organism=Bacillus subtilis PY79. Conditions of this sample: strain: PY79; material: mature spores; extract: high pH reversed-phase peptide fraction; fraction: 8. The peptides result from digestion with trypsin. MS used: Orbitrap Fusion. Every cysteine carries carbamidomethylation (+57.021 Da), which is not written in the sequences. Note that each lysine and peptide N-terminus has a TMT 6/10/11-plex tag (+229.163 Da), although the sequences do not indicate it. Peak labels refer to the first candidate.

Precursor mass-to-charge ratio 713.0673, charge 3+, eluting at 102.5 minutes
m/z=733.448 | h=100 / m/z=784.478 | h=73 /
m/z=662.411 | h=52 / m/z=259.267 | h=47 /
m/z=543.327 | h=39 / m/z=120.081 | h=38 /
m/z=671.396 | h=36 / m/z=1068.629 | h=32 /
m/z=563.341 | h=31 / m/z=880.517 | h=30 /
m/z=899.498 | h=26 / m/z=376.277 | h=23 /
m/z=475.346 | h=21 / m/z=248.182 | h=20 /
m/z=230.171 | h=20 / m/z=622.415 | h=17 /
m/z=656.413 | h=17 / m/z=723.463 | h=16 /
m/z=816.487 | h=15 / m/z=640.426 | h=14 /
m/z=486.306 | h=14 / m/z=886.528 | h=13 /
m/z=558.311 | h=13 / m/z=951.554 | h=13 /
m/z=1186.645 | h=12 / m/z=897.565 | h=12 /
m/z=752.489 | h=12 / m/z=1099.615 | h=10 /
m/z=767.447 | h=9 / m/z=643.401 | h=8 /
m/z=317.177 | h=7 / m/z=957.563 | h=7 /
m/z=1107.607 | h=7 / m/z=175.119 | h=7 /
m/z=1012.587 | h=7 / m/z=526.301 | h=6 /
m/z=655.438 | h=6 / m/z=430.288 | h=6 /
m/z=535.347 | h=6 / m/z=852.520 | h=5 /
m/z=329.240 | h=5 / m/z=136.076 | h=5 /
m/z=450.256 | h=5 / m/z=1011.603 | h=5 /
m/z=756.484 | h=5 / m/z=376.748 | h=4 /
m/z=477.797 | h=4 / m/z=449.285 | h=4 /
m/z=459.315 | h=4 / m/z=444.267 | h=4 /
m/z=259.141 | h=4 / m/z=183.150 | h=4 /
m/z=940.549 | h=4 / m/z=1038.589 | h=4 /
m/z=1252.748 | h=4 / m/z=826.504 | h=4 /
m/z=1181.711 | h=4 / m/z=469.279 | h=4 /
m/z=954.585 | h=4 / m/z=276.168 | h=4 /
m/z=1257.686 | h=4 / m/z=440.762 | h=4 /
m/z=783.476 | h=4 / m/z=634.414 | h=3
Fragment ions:
175.119: y1 +R
276.168: y2 +T
486.306: y4 +PI
543.327: y5 +G
656.413: y6 +I
784.478: y7 +Q
899.498: y8 +D
1012.587: y9 +L
1099.615: y10 +S
1186.645: y11 +S
1257.686: y12 +A
450.256: b2 +YG
563.341: b3 +L
662.411: b4 +V
733.448: b5 +A
880.517: b6 +F
951.554: b7 +A
1038.589: b8 +S
259.141: y2-NH3
469.279: y4-NH3
526.301: y5-NH3
767.447: y7-NH3
1107.607: b9-H2O
535.347: a3
634.414: a4
852.520: a6
120.081: Imm-F
136.076: Imm-Y
230.171: whole tag
Possible identities: {"YGLVAFASSLDQIGPITR": "secure"}
Modified residues: only the fixed ones | Formula: C95[13C]4H158N23[15N]O28 | Mass error: +0.9 ppm | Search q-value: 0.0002 | From protein: Glutamyl-tRNA(Gln) amidotransferase subunit A (gatA, O06491) | Taxon: Bacillus subtilis | Neutral mass: 2136.180 Da | Residues the ladder does not order: Y1-G2, P15-I16
Another precursor seems to contribute: VDNLIIGGGLAYTFVK/3 at m/z 713.43, with y1 376.277, b2 444.267, y2 475.346, b3 558.311, y3 622.415, b4 671.396, y4 723.463, y5 886.528, b6 897.565, b7 954.585, y6 957.563, b8 1011.603, b9 1068.629, b10 1181.711, b11 1252.748